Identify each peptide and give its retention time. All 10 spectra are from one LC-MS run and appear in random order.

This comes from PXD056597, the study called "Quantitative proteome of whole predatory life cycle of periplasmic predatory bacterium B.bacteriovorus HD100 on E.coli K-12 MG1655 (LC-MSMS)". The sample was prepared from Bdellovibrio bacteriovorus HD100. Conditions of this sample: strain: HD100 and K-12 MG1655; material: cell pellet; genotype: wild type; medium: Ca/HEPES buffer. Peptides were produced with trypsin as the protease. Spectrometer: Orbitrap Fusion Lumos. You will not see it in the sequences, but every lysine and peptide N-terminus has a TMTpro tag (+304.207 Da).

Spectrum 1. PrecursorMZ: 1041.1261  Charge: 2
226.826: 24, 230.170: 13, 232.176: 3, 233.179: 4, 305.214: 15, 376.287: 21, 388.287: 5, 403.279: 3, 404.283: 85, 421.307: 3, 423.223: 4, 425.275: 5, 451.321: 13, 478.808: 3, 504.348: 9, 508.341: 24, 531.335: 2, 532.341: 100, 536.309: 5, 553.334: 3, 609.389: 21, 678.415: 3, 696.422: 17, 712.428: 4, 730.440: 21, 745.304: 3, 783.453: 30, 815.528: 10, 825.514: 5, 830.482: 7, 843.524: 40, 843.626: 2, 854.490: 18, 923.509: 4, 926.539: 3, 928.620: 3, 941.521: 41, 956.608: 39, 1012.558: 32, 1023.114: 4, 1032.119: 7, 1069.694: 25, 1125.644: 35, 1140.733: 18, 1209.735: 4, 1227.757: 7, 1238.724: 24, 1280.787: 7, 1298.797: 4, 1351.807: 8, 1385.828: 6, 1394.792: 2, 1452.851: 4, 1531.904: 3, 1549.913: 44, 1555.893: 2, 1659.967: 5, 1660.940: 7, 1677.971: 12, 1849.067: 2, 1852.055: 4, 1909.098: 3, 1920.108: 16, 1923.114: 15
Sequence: VQPTIILASASSTGK [confident]
Peaks accounted for:
451.321  y1
508.341  y2
609.389  y3
696.422  y4
783.453  y5
854.490  y6
941.521  y7
1012.558  y8
1125.644  y9
1238.724  y10
1351.807  y11
1452.851  y12
1549.913  y13
1677.971  y14
404.283  b1
532.341  b2
730.440  b4
843.524  b5
956.608  b6
1069.694  b7
1140.733  b8
1227.757  b9
1298.797  b10
1385.828  b11
678.415  y4-H2O
923.509  y7-H2O
1531.904  y13-H2O
1659.967  y14-H2O
1660.940  y14-NH3
830.482  y14-H2O++
712.428  b4-H2O
825.514  b5-H2O
1280.787  b10-H2O
1555.893  b13-H2O
376.287  a1
504.348  a2
815.528  a5
928.620  a6
1032.119  parent-H2O++
425.275  int(PTII)
305.214  tag ion
RT: 75.1 min

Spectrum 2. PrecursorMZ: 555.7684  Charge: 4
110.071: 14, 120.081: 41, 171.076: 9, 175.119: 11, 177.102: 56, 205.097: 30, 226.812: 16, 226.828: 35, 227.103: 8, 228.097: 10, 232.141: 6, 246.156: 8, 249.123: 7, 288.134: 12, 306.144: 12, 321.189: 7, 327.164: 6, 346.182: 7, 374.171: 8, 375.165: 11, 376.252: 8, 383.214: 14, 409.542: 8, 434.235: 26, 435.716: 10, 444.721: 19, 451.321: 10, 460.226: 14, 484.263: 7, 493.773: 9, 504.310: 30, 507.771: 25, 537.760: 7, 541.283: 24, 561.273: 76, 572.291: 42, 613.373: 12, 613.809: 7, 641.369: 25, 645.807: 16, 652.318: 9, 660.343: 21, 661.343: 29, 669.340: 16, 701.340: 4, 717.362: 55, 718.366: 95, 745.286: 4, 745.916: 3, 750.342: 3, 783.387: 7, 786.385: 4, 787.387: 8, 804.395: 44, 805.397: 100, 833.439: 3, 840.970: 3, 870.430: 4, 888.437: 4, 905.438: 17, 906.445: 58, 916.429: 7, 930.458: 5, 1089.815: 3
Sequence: AQHPEFEM[Oxidation]FNQGTHAR [confident]
Peaks accounted for:
175.119  y1
246.156  y2
383.214  y3
484.263  y4
541.283  y5
669.340  y6
783.387  y7
930.458  y8
376.252  b1
504.310  b2
641.369  b3
321.189  b3++
434.235  b5++
507.771  b6++
572.291  b7++
645.807  b8++
652.318  y6-NH3
613.373  a3
374.171  int(PEF)
110.071  immonium H
120.081  immonium F
RT: 42.5 min

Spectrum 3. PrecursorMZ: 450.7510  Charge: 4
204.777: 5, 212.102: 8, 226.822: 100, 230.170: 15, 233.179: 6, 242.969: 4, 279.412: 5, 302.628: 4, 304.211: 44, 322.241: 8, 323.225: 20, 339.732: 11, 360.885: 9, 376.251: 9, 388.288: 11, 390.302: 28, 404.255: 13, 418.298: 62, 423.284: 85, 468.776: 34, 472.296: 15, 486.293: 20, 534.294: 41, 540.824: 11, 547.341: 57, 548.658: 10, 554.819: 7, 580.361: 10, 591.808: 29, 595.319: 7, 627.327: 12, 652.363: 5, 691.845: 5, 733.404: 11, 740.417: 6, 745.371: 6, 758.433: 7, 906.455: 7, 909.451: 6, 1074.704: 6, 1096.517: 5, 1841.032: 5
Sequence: IEADMEEARK [confident]
Peaks accounted for:
304.211  y2++
339.732  y3++
226.822  y3+++
404.255  y4++
468.776  y5++
534.294  y6++
591.808  y7++
627.327  y8++
691.845  y9++
418.298  b1
547.341  b2
733.404  b4
390.302  a1
RT: 52.8 min

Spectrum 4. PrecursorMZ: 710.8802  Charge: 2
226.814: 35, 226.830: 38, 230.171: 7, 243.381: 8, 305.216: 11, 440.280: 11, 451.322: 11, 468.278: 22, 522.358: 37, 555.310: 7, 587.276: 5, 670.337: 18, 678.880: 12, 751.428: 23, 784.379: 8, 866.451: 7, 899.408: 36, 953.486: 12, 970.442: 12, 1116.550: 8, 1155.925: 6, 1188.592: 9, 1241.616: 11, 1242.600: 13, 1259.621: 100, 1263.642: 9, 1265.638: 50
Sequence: YSDNDAK [confident]
Peaks accounted for:
451.322  y1
522.358  y2
751.428  y4
866.451  y5
953.486  y6
468.278  b1
555.310  b2
670.337  b3
784.379  b4
899.408  b5
970.442  b6
440.280  a1
305.216  tag ion
RT: 37.3 min

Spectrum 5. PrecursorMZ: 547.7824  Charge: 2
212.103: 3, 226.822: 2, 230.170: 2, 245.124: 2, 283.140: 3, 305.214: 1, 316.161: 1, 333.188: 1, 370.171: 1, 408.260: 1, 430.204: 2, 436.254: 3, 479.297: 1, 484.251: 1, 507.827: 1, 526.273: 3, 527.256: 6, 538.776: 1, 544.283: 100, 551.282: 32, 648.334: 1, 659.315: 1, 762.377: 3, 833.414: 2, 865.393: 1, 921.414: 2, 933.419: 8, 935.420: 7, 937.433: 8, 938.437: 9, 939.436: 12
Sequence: MDPNASR [confident]
Peaks accounted for:
333.188  y3
544.283  y5
659.315  y6
436.254  b1
551.282  b2
648.334  b3
762.377  b4
833.414  b5
245.124  y2-NH3
316.161  y3-NH3
430.204  y4-NH3
526.273  y5-H2O
527.256  y5-NH3
408.260  a1
538.776  parent-H2O++
212.103  int(PN)
283.140  int(PNA)
370.171  int(PNAS)
305.214  tag ion
RT: 30.8 min

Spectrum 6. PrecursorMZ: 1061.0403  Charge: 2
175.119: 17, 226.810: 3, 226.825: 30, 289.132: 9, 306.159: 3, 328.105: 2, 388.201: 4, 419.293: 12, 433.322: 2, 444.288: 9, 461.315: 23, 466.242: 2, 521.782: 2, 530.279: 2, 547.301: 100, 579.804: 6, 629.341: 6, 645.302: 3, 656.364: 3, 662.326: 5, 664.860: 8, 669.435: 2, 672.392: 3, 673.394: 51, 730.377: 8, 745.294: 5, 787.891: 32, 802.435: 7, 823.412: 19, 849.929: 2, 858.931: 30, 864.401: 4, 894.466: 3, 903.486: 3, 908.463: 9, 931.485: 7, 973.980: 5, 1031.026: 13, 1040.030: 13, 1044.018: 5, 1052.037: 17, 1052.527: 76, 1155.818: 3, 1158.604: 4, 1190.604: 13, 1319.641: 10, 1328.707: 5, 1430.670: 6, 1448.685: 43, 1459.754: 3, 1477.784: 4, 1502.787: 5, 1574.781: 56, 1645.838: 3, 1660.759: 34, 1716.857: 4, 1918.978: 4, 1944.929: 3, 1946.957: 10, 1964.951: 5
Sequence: RPDEEVQVAMDAAVMR [confident]
Peaks accounted for:
175.119  y1
306.159  y2
547.301  y5
662.326  y6
864.401  y8
1190.604  y11
1319.641  y12
1448.685  y13
1660.759  y15
461.315  b1
673.394  b3
802.435  b4
931.485  b5
1158.604  b7
629.341  b8++
1328.707  b9
664.860  b9++
1459.754  b10
730.377  b10++
1574.781  b11
787.891  b11++
823.412  b12++
1716.857  b13
858.931  b13++
908.463  b14++
1946.957  b15
973.980  b15++
289.132  y2-NH3
388.201  y3-NH3
530.279  y5-NH3
645.302  y6-NH3
1430.670  y13-H2O
656.364  b3-NH3
849.929  b13-H2O++
433.322  a1
903.486  a5
1918.978  a15
1052.037  parent-H2O++
1052.527  parent-NH3++
RT: 68.8 min

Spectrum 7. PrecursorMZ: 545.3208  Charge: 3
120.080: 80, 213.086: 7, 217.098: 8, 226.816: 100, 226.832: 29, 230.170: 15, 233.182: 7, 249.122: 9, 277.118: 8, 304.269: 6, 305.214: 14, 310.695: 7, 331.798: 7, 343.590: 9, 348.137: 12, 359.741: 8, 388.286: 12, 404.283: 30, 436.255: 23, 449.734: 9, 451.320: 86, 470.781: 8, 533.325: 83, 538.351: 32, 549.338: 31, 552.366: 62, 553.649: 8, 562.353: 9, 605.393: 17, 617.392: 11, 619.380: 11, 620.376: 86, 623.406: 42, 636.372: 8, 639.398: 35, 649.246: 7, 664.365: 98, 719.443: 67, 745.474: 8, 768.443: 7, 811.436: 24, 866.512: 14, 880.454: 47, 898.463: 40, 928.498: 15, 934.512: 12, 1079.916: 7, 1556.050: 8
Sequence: VEMFSLATK [confident]
Peaks accounted for:
451.320  y1
552.366  y2
623.406  y3
404.283  b1
533.325  b2
664.365  b3
811.436  b4
898.463  b5
605.393  y3-H2O
359.741  y4-H2O++
880.454  b5-H2O
636.372  a3
120.080  immonium F
305.214  tag ion
RT: 80.7 min

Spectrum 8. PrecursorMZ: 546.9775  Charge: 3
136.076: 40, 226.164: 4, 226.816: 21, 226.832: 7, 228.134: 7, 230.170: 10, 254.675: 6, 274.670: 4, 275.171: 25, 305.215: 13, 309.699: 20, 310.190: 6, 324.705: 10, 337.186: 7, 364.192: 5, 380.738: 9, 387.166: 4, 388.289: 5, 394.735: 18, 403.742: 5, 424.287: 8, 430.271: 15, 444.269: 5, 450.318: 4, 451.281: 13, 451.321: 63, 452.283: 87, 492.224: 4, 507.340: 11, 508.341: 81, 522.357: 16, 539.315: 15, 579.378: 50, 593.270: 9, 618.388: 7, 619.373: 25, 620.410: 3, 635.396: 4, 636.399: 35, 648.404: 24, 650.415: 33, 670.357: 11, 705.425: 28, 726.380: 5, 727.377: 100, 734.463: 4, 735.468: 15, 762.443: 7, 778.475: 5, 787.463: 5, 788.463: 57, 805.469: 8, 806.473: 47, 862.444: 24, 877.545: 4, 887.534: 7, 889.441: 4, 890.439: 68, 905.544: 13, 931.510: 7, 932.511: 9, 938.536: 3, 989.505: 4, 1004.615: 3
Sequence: FSMGYVAGAK [confident]
Peaks accounted for:
451.321  y1
226.164  y1++
522.357  y2
579.378  y3
650.415  y4
452.283  b1
539.315  b2
670.357  b3
727.377  b4
890.439  b5
989.505  b6
424.287  a1
862.444  a5
228.134  int(VAG)
136.076  immonium Y
305.215  tag ion
RT: 70.5 min

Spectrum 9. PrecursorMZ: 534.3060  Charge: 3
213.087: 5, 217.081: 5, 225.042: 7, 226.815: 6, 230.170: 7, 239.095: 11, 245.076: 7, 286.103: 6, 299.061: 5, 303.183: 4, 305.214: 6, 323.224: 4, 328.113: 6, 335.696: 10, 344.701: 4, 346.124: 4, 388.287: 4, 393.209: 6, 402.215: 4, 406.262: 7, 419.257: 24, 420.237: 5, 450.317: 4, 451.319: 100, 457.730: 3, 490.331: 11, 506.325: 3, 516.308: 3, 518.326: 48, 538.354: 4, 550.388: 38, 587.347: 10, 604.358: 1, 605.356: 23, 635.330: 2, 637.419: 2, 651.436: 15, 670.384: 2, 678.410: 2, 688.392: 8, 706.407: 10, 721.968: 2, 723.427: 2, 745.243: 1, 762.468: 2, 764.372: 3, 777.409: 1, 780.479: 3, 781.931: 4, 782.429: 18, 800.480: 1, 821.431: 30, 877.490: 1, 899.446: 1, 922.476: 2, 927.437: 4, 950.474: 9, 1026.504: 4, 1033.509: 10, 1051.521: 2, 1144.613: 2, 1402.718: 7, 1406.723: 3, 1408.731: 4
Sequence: GGVSTDETVK [confident]
Peaks accounted for:
451.319  y1
550.388  y2
651.436  y3
780.479  y4
419.257  b2
518.326  b3
605.356  b4
706.407  b5
821.431  b6
950.474  b7
1051.521  b8
762.468  y4-H2O
877.490  y5-H2O
587.347  b4-H2O
688.392  b5-H2O
1033.509  b8-H2O
490.331  a3
678.410  a5
922.476  a7
217.081  int(TD)
245.076  int(DE)
328.113  int(TDE-H2O)
346.124  int(TDE)
305.214  tag ion
RT: 43.8 min

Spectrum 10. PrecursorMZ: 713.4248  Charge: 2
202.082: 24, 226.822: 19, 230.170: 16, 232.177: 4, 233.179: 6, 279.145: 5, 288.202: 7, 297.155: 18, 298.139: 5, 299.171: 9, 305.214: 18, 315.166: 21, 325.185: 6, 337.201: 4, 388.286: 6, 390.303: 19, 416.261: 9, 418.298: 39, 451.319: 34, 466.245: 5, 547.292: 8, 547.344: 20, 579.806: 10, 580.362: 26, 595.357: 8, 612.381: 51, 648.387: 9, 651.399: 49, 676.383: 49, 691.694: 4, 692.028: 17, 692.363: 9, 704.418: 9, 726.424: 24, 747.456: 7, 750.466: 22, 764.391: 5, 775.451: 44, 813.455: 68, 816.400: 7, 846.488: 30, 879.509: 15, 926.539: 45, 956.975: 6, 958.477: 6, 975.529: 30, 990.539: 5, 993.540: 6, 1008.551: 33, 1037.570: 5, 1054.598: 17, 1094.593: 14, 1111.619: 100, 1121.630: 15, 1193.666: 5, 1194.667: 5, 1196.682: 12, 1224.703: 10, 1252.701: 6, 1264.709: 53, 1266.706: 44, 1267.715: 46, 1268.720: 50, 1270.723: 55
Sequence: IEEVAEK [confident]
Peaks accounted for:
451.319  y1
580.362  y2
651.399  y3
750.466  y4
879.509  y5
1008.551  y6
418.298  b1
547.344  b2
676.383  b3
775.451  b4
846.488  b5
975.529  b6
990.539  y6-H2O
390.303  a1
648.387  a3
747.456  a4
704.418  parent-H2O++
305.214  tag ion
RT: 55.8 min